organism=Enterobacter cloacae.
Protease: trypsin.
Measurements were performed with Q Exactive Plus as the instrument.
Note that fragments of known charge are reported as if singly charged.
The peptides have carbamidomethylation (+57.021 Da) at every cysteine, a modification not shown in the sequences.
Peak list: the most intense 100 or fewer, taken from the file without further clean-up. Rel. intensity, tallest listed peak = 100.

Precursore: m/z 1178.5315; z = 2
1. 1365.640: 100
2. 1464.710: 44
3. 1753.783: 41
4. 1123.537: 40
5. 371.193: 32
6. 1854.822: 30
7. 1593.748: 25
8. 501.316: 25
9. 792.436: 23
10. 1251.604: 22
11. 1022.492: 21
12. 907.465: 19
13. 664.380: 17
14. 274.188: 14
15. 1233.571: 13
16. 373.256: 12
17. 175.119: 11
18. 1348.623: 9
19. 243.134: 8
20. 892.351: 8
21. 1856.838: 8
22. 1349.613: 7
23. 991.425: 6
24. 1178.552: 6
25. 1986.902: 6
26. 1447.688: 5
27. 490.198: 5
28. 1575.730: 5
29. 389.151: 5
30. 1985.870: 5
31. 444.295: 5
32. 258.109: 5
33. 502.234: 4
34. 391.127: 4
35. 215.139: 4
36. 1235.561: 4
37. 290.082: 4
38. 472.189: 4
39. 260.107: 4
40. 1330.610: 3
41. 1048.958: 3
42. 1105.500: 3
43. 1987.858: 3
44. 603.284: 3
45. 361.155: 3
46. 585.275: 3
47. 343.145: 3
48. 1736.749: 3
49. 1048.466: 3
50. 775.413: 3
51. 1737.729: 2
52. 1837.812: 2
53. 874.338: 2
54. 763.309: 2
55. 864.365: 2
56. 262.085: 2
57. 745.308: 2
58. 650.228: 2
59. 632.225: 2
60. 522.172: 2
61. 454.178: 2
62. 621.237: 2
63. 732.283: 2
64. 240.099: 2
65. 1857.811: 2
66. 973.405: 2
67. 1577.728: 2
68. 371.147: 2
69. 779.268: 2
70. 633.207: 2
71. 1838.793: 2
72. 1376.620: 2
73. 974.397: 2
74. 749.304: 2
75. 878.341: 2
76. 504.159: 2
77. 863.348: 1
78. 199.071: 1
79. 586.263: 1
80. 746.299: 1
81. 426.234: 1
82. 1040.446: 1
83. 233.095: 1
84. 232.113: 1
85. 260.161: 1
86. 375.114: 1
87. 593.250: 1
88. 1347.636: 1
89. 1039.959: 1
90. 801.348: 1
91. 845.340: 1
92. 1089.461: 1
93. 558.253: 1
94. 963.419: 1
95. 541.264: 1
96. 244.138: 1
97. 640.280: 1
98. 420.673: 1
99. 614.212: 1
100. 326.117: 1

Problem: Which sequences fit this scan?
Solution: IEQMTCEVNQTDDQYGAVVR (0.99)

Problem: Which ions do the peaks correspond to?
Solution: 175.119: y1, 215.139: a2, 232.113: QM-28 internal, 233.095: MT internal, 240.099: EQ-18 internal, 243.134: b2, 244.138: b2 isotope, 258.109: EQ internal, 260.107: QM internal, 262.085: TC internal, 274.188: y2, 290.082: CE internal, 343.145: QMT-18 internal, 361.155: QMT internal, 371.193: b3, 373.256: y3, 389.151: EQM internal, 391.127: TCE internal, 444.295: y4, 490.198: EQMT internal, 501.316: y5, 502.234: b4, 522.172: MTCE internal, 585.275: b5-18, 603.284: b5, 664.380: y6, 745.308: b6-18, 763.309: b6, 775.413: y7-17, 792.436: y7, 864.365: a7, 874.338: b7-18, 892.351: b7, 907.465: y8, 973.405: b8-18, 991.425: b8, 1022.492: y9, 1048.466: y18-18^2, 1123.537: y10, 1251.604: y11, 1347.636: y12-18, 1348.623: y12-17, 1365.640: y12, 1447.688: y13-17, 1464.710: y13, 1575.730: y14-18, 1593.748: y14, 1736.749: y15-17, 1753.783: y15, 1837.812: y16-17, 1854.822: y16, 1985.870: y17

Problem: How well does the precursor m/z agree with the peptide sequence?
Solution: Calc. m/z 1178.5308, error +0.6 ppm.

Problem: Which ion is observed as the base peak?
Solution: That's y12 at m/z 1365.640, in other words the last 12 residues (NQTDDQYGAVVR), charge 1+.

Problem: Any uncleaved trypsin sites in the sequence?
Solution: No missed sites.